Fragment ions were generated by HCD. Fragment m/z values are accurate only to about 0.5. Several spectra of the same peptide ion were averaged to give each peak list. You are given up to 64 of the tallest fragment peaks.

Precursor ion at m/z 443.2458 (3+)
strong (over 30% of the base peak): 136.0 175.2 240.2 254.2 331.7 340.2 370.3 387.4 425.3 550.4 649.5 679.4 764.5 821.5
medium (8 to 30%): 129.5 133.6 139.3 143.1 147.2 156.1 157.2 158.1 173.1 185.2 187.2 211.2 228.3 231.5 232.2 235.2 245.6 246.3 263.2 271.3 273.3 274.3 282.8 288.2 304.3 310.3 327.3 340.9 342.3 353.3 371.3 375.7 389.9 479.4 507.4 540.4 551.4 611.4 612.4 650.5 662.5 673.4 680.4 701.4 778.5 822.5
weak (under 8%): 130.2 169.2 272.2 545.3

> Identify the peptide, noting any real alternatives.
RVNHGDVYVLR
Match confidence: confident

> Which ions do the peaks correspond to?
136.0 -> immonium Y; 157.2 -> y1-18; 175.2 -> y1; 228.3 -> a2; 254.2 -> b4^2; 271.3 -> y2-17; 282.8 -> b5^2; 288.2 -> y2; 340.2 -> b6^2; 353.3 -> b3-17; 370.3 -> b3; 371.3 -> b3+i; 387.4 -> y3; 389.9 -> b7^2; 479.4 -> a4; 507.4 -> b4; 550.4 -> y4; 551.4 -> y4+i; 649.5 -> y5; 650.5 -> y5+i; 679.4 -> b6; 680.4 -> b6+i; 764.5 -> y6; 778.5 -> b7; 821.5 -> y7; 822.5 -> y7+i

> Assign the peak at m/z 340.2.
m/z 340.2 represents b6^2, namely the first 6 residues (RVNHGD), charge 2+.

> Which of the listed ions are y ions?
y1, y2, y3, y4, y5, y6 and y7.

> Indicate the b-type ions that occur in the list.
b3, b4, b5, b6 and b7.